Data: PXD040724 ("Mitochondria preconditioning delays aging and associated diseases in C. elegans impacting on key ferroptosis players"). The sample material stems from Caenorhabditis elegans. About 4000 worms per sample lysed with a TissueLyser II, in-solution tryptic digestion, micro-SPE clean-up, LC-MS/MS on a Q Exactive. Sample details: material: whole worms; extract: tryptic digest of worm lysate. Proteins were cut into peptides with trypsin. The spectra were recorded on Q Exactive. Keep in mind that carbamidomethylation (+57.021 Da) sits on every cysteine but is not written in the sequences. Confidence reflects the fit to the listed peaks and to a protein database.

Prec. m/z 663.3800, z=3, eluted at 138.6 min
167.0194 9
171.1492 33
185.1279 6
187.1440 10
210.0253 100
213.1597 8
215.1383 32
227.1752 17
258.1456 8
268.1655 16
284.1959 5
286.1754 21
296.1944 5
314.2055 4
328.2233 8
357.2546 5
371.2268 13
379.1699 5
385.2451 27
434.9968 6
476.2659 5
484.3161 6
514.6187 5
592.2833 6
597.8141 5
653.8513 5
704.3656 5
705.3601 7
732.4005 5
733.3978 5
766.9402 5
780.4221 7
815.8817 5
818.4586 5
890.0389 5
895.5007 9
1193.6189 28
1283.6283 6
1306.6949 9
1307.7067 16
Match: VVSAVLLLGNLEFTQEKK
Assignment confidence: 0.90
Modifications: none
Calculated mass: 1987.1354 Da
Explained intensity: 33%
Bond coverage: 6 of 17
From protein: Myosin-11 (nmy-1, Q20641)
Protein's organism: Caenorhabditis elegans
Stretches of unproven order: A4-V5, G9-E12, F13-K18
Assignments: a2 171.1492, y4-17(2+) 258.1456, b3-18 268.1655, internal AVL 284.1959, b3 286.1754, internal SAVL 371.2268, y11(2+) 653.8513, y13(2+) 766.9402, y6 780.4221, y16(2+) 895.5007, y10 1193.6189, y11 1306.6949